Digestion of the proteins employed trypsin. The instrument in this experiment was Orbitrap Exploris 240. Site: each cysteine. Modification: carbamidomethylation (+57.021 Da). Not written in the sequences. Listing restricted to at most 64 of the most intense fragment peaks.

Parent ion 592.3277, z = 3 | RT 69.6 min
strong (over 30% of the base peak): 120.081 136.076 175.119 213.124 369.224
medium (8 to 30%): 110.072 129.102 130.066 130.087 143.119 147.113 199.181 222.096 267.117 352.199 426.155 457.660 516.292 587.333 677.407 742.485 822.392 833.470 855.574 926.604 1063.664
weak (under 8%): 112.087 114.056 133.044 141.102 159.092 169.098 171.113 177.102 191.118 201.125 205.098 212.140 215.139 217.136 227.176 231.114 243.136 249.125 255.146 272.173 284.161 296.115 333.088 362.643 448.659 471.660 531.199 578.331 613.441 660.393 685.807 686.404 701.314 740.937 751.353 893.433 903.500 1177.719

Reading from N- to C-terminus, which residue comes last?
Arginine, R.

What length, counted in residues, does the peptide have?
The peptide is 15 residues long.

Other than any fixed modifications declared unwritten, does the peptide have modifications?
No modification to report.

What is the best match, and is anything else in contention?
MYGFVNHALELLVIR
Estimated probability: 0.99
Could also be: n/a

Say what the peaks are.
imm H 110.07 | imm R-NH3 112.09 | imm F 120.08 | imm Y 136.08 | y1 175.12 | a2 267.12 | y5 613.44 | y13++ 740.94 | y6 742.49 | y7 855.57 | y8 926.60 | y9 1063.66 | y10 1177.72

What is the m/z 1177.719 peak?
m/z 1177.719 is due to y10, that is, the last 10 residues (NHALELLVIR), charge 1+.

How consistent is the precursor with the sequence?
Calculation gives m/z 592.3273, hence an error of +0.7 ppm.

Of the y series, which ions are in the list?
y1, y5, y6, y7, y8, y9, y10 and y13.